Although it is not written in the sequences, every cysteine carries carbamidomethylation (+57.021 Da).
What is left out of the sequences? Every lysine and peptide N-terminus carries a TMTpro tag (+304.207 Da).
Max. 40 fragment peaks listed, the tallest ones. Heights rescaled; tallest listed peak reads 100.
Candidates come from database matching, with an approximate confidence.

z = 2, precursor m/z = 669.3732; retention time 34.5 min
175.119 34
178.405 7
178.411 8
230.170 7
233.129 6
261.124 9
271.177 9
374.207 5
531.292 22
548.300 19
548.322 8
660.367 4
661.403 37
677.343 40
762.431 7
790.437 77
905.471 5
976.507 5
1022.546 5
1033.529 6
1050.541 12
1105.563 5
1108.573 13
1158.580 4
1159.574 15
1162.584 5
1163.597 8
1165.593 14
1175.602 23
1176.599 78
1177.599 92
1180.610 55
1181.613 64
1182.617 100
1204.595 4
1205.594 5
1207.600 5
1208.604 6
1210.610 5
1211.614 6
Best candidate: GADELPYLR (prob. 99%)
Precursor mass error: +0.5 ppm
Share of listed intensity explained: 24%
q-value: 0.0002
Protein match: 6-phosphofructo-2-kinase/fructose-2,6-bisphosphatase 2 (PFKFB2, O60825)
Taxon: Homo sapiens
Observed mass: 1336.732 Da
Residues whose order the peaks leave open: P6-Y7
Assigned peaks:
175.12	y1+
548.32	y4+
661.40	y5+
905.47	y7+
976.51	y8+
548.30	b3+
677.34	b4+
1050.54	b7+
271.18	y2-NH3+
531.29	y4-NH3+
1022.55	a7+
660.37	p-H2O++
374.21	int LPY

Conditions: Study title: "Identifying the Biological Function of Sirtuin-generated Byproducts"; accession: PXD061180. Source species: Homo sapiens. Conditions of this sample: strain: HCT116; material: cell lysate; extract: soluble fraction after 48-58 °C heat gradient; multiplexed treatments: water control, O-acetyl-ADP-ribose, ADP-ribose, nicotinamide, NAD, AMP (1 mM each). Digestion of the proteins employed trypsin. Recorded with HCD fragmentation (instrument: Orbitrap Fusion Lumos).